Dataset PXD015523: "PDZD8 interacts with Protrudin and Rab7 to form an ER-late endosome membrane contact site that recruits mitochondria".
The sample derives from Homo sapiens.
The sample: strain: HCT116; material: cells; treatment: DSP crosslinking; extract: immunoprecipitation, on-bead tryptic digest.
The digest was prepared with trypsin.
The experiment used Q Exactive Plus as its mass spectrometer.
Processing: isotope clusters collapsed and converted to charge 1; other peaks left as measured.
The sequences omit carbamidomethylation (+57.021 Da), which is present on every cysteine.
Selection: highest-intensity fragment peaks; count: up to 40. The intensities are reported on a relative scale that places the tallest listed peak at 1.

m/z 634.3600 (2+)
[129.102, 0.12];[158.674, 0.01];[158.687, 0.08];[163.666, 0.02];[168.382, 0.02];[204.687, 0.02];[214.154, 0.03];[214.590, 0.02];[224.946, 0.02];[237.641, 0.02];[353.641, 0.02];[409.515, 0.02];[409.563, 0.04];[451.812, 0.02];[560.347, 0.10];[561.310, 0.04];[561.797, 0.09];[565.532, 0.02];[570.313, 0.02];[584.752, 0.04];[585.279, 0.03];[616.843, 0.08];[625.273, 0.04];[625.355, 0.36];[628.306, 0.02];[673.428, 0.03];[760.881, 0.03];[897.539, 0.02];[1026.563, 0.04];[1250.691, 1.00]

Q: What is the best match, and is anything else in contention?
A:
  QLESHLSLGRK	0.99

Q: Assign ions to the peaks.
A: 129.102 = y1-18 | 214.154 = a2 | 560.347 = y5 | 561.310 = b10^2 | 625.355 = precursor-18^2 | 673.428 = y6 | 897.539 = y8 | 1026.563 = y9